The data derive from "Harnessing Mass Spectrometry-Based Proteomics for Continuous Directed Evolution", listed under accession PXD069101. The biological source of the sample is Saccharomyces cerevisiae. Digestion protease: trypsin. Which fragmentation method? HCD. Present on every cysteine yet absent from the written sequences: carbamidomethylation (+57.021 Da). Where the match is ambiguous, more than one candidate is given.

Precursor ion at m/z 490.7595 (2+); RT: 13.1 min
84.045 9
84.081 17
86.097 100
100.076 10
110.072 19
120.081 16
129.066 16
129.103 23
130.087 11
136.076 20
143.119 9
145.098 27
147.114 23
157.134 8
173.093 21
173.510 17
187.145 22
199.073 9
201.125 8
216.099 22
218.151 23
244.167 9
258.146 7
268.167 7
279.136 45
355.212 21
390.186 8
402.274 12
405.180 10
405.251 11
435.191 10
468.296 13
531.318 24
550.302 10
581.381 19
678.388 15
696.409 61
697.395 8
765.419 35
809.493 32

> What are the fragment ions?
84.045 is Imm-E-H2O, 84.081 is Imm-K-NH3, 86.097 is Imm-L/I, 120.081 is Imm-F, 129.103 is y1-H2O, 130.087 is y1-NH3, 147.114 is y1, 199.073 is b2-NH3, 201.125 is y2-NH3, 216.099 is b2, 218.151 is y2, 402.274 is y4, 435.191 is SFEA internal, 531.318 is y5, 678.388 is y6, 765.419 is y7

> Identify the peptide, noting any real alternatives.
TNSFEALAK
Confidence: very high
Likely also present: ATIDILHAK, charge 2, m/z 491.29; its peaks: 173.093 is b2, 355.212 is y3, 468.296 is y4, 581.381 is y5, 696.409 is y6, 809.493 is y7